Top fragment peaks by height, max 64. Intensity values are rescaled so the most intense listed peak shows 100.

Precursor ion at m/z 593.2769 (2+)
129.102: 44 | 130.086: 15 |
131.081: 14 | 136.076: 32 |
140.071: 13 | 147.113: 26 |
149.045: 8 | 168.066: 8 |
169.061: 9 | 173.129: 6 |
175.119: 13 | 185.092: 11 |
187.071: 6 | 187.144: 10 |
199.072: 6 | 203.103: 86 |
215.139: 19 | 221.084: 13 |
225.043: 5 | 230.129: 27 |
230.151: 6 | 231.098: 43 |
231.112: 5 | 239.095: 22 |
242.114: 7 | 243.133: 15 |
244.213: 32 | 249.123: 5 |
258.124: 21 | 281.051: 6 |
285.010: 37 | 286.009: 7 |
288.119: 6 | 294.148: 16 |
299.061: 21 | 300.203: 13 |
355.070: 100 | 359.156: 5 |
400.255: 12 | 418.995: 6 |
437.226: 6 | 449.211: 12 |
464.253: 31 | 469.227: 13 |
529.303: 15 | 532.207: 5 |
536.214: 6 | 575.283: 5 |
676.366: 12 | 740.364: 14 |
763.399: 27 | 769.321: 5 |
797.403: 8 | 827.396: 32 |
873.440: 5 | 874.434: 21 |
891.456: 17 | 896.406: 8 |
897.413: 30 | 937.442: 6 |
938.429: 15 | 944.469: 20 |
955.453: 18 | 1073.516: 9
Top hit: TEQSFEGLM(+15.99)K
Reliability: high, 99%
Close rivals: none close
Modified residues: oxidation on M9
Formula: C50H80N12O19S
Mass error: +0.8 ppm
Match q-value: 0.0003
Protein match: Uncharacterized protein (EHI_151680, C4LSK9)
Residues: 633-642
Species: Entamoeba histolytica
Residues the ladder does not order: T1-E2, F5-E6, G7-L8
Peak annotations: 147.113 is y1, 294.148 is y2, 464.253 is y4, 740.364 is y6, 827.396 is y7, 955.453 is y8, 231.098 is b2, 359.156 is b3, 129.102 is y1-H2O, 130.086 is y1-NH3, 230.151 is y2-CH4SO, 400.255 is y4-CH4SO, 575.283 is y5-H2O, 676.366 is y6-CH4SO, 763.399 is y7-CH4SO, 891.456 is y8-CH4SO, 937.442 is y8-H2O, 938.429 is y8-NH3, 469.227 is y8-H2O++, 203.103 is a2

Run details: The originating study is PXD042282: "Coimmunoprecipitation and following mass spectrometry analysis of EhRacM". Source species: Entamoeba histolytica HM-1:IMSS. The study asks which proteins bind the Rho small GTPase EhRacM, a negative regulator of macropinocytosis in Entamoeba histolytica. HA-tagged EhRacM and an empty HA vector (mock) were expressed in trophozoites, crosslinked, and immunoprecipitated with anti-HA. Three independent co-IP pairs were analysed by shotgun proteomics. Digestion of the proteins employed trypsin. The instrument was Orbitrap Fusion Lumos.